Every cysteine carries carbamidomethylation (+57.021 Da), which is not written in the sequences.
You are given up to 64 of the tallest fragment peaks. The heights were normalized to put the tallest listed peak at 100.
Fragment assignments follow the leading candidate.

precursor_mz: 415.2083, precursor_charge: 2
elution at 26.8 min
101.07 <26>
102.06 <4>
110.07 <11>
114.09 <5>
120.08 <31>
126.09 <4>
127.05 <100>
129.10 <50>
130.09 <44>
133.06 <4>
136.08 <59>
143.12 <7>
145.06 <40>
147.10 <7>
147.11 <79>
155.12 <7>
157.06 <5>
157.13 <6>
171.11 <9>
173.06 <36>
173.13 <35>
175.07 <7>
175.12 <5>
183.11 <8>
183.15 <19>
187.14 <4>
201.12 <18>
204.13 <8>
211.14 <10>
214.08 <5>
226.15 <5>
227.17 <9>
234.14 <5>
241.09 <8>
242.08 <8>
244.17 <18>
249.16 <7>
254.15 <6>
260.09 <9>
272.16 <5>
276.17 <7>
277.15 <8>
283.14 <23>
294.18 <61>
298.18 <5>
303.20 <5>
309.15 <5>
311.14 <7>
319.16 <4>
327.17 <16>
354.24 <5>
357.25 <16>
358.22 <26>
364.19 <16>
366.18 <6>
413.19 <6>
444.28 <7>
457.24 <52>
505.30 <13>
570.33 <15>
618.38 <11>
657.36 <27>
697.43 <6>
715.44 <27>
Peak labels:
  147.11 y1
  294.18 y2
  457.24 y3
  570.33 y4
  657.36 y5
  173.06 b2
  260.09 b3
  129.10 y1-H2O
  130.09 y1-NH3
  276.17 y2-H2O
  277.15 y2-NH3
  242.08 b3-H2O
  145.06 a2
  173.13 internal SL-CO
  183.11 internal SL-H2O
  201.12 internal SL
  283.14 internal YF-CO
  311.14 internal YF
  364.19 internal SLY
  120.08 imm(F)
  136.08 imm(Y)
Proposed sequence: GDSLYFK, probability 0.95
PTMs: none
Molecular formula: C39H56N8O12
Monoisotopic mass: 828.4018 Da
Precursor mass error: +0.3 ppm
Bond coverage: 5 of 6
Measured neutral mass: 828.402 Da
Stretches of unproven order: G1-D2

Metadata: Protein digestion was performed with trypsin. Spectra were recorded on Q Exactive HF using HCD fragmentation.